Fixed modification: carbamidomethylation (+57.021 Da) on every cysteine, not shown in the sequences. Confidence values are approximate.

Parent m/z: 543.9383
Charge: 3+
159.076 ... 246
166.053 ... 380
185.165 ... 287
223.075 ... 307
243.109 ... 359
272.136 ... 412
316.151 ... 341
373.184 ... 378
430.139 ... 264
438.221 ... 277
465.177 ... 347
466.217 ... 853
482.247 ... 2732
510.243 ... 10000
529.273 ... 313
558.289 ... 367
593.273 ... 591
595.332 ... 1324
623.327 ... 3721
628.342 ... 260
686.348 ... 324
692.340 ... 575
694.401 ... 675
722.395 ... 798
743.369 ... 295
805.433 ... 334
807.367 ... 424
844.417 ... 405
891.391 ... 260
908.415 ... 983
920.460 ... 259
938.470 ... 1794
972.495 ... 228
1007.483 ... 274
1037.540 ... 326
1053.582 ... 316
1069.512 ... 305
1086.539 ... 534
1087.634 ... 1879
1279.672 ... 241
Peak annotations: 159.08 (y2-CH4SO); 166.05 (y1); 223.08 (y2); 243.11 (NQ internal); 272.14 (b2); 316.15 (VTD internal); 373.18 (b3); 465.18 (y4); 482.25 (a4); 510.24 (b4); 529.27 (y5-CH4SO); 593.27 (y5); 595.33 (a5); 623.33 (b5); 628.34 (y6-CH4SO); 692.34 (y6); 694.40 (a6); 722.40 (b6); 743.37 (y7-CH4SO); 805.43 (b7-H2O); 807.37 (y7); 844.42 (y8-CH4SO); 891.39 (y8-NH3); 908.42 (y8); 920.46 (b8-H2O); 938.47 (b8); 1007.48 (y9); 1037.54 (b9); 1279.67 (b11)
Sequences that fit: {"RDTHLVTDVKNQGM(ox)": 0.99}
Mass error: -0.6 ppm
Explained intensity: 84%
Bonds covered: 12 of 13
Species: Caenorhabditis elegans
Measured neutral mass: 1628.793 Da

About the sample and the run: Organism of origin: Caenorhabditis elegans. Sample conditions: strain: syp-4::ha(ie29); gfp::cosa-1(meIs8); genotype: HA-tagged SYP-4, GFP-tagged COSA-1; material: meiotic nuclei from germline; time: young adult (48 hours after L1); medium: peptone-enriched nematode growth medium with E. coli OP50; treatment: bait: anti-HA antibody (SYP-4::HA); extract: anti-HA immunoprecipitation, in-gel digestion. Protein cleavage by chymotrypsin.